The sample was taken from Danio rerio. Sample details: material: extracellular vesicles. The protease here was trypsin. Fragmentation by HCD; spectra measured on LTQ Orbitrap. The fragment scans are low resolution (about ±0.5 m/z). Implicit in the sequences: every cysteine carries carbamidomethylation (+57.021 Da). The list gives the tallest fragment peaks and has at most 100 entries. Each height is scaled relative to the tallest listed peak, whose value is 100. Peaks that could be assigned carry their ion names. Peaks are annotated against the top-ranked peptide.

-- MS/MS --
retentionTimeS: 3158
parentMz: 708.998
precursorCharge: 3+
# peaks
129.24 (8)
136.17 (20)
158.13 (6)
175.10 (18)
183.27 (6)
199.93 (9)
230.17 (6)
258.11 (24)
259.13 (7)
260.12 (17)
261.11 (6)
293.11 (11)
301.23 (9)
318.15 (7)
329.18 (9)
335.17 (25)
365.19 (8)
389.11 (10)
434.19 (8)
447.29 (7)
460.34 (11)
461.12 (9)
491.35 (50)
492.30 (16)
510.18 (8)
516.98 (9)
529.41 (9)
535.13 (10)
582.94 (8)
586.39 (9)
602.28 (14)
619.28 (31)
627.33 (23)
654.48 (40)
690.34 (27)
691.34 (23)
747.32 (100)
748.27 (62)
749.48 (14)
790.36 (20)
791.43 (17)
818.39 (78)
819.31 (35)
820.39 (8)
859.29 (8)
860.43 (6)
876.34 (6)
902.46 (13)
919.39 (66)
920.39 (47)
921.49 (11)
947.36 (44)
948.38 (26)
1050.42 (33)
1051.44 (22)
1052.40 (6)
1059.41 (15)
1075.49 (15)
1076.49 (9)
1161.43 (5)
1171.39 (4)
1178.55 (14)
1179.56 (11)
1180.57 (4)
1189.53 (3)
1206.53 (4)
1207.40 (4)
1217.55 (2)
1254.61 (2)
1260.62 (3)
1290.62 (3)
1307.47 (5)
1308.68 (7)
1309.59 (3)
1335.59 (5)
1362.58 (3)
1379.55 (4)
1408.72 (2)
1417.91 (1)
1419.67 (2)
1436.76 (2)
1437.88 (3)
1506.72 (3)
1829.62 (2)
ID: no reliable match
Measured neutral mass: 2123.972 Da